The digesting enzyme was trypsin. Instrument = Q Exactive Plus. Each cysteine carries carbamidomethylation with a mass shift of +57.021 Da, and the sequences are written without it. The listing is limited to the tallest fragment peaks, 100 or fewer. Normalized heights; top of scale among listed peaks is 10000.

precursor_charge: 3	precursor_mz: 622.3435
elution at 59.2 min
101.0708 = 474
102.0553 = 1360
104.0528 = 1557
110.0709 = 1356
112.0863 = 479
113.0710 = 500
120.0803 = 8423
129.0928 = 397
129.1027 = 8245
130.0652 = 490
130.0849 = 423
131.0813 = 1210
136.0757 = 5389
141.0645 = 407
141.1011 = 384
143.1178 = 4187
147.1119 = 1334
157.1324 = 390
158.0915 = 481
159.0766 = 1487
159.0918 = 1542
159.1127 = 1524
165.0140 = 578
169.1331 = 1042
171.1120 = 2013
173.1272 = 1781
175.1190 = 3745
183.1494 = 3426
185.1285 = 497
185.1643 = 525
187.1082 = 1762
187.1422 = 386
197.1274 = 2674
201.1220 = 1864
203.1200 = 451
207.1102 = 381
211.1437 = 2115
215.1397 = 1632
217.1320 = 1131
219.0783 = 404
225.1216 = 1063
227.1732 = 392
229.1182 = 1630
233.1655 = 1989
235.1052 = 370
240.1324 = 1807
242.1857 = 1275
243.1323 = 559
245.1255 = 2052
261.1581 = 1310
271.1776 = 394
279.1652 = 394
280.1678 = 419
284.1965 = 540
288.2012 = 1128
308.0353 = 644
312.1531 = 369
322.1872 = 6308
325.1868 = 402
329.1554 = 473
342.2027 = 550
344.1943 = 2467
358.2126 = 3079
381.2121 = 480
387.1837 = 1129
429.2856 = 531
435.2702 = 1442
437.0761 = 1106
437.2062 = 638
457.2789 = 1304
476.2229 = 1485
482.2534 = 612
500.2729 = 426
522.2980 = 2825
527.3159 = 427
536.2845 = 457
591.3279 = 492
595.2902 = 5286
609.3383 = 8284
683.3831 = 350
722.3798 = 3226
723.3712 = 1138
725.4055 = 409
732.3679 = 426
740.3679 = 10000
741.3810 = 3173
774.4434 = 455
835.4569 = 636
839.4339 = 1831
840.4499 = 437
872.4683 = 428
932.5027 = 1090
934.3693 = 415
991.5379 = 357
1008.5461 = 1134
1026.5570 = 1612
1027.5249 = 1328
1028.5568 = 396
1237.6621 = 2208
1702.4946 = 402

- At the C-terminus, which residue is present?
  That is arginine (R).

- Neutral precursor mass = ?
  1864.009 Da [(m/z − 1.00728) × 3].

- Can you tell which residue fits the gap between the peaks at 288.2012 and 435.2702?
  The observed gap, 147.0690, agrees with the residue mass of phenylalanine (F), 147.0684.

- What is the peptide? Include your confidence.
  ASVELKPISTVMSSFLR
How sure: 99%

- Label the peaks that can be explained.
  y1 (175.1190) | y2 (288.2012) | y3 (435.2702) | y4 (522.2980) | y5 (609.3383) | y6 (740.3679) | y7 (839.4339) | y9 (1027.5249) | y11 (1237.6621) | y12 2+ (683.3831) | b2 (159.0766) | b4 (387.1837) | b5 (500.2729) | b7 (725.4055) | y1-NH3 (158.0915) | y2-NH3 (271.1776) | y5-H2O (591.3279) | y6-H2O (722.3798) | b2-H2O (141.0645) | b3-H2O (240.1324) | b5-H2O (482.2534) | a2 (131.0813) | internal-VEL (342.2027) | Imm-E (102.0553) | Imm-M (104.0528) | Imm-R-NH3 (112.0863) | Imm-F (120.0803)

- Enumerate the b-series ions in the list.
  b2, b4, b5 and b7.

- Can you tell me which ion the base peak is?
  You are looking at y6 at m/z 740.3679, which corresponds to the last 6 residues (MSSFLR), charge 1+.

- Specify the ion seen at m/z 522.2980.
  The peak at m/z 522.2980 is the ion y4, which here means the last 4 residues (SFLR), charge 1+.